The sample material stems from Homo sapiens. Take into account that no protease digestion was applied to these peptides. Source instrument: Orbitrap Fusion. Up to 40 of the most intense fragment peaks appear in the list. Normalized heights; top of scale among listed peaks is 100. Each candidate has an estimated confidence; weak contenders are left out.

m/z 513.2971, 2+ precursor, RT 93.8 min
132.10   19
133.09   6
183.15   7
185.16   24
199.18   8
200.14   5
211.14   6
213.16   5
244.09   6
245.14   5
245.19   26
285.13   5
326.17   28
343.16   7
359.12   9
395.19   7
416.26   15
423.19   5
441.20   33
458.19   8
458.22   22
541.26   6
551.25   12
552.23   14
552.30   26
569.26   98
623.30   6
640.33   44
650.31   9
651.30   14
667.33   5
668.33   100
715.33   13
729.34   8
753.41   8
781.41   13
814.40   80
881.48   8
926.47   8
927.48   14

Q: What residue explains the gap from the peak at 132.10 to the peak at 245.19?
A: For a gap of 113.09, the match is leucine or isoleucine (L/I), with residue mass 113.08.

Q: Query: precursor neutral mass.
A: In daltons, 1024.580, from (m/z − 1.00728) × 2.

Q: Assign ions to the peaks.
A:
- 132.10: y1
- 245.19: y2
- 211.14: b2
- 326.17: b3
- 441.20: b4
- 569.26: b5
- 668.33: b6
- 781.41: b7
- 423.19: b4-H2O
- 551.25: b5-H2O
- 552.23: b5-NH3
- 650.31: b6-H2O
- 651.30: b6-NH3
- 183.15: a2
- 541.26: a5
- 640.33: a6
- 753.41: a7
- 185.16: internal-VI-CO
- 213.16: internal-VI
- 244.09: internal-DQ
- 343.16: internal-DQV
- 359.12: internal-DDQ
- 458.19: internal-DDQV

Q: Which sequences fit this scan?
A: {"PLDDQVILL": "99%"}

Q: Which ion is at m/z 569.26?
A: The peak at m/z 569.26 belongs to b5, i.e. the first 5 residues (PLDDQ), charge 1+.

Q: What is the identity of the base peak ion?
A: Peak m/z 668.33 -> b6: the first 6 residues (PLDDQV), charge 1+.